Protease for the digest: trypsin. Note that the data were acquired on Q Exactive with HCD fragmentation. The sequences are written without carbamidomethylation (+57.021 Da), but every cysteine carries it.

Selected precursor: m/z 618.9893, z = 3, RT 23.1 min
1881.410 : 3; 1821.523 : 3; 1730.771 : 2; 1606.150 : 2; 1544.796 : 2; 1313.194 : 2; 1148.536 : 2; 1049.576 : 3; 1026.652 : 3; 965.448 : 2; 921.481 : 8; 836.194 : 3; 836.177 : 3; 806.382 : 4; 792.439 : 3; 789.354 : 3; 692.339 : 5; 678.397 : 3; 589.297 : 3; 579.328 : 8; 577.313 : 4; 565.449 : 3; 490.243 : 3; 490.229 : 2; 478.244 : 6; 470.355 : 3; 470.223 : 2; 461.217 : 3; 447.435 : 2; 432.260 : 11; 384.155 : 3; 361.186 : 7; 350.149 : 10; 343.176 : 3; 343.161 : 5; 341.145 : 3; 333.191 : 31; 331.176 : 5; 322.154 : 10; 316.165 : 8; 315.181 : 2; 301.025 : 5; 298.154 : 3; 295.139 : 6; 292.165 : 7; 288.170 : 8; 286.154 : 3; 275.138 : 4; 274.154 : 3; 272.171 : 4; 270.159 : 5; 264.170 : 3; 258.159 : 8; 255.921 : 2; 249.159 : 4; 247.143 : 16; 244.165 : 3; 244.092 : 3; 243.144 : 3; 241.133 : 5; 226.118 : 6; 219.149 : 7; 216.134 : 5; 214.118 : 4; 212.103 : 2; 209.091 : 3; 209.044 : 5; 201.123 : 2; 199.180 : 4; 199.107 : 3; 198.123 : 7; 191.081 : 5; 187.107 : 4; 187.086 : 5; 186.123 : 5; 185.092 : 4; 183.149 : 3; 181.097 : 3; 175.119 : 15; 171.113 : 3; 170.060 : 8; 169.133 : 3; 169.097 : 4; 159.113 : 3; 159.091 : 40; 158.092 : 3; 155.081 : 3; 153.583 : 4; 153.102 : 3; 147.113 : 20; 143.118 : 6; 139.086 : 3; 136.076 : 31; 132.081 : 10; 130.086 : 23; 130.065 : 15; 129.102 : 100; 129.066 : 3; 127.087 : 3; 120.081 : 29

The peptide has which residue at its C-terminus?
Residue: lysine (K).

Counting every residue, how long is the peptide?
14 residues in total.

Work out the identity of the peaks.
y1 +K 147.113 | y2 +W 333.191 | y3 +V 432.260 | y4 +F 579.328 | y5 +V 678.397 | y6 +N 792.439 | y7 +E 921.481 | y8 +K 1049.576 | b2 +KY 292.165 | b3 +W 478.244 | b4 +V 577.313 | b5 +D 692.339 | b6 +N 806.382 | y1-H2O 129.102 | y1-NH3 130.086 | y2-H2O 315.181 | y2-NH3 316.165 | b2-H2O 274.154 | b2-NH3 275.138 | b3-NH3 461.217 | b6-NH3 789.354 | a2 264.170 | int ENV 343.161 | int NVF 361.186 | int ENVF 490.229 | imm. F 120.081 | imm. Y 136.076 | imm. W 159.091

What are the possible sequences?
KYWVDNKENVFVWK 99%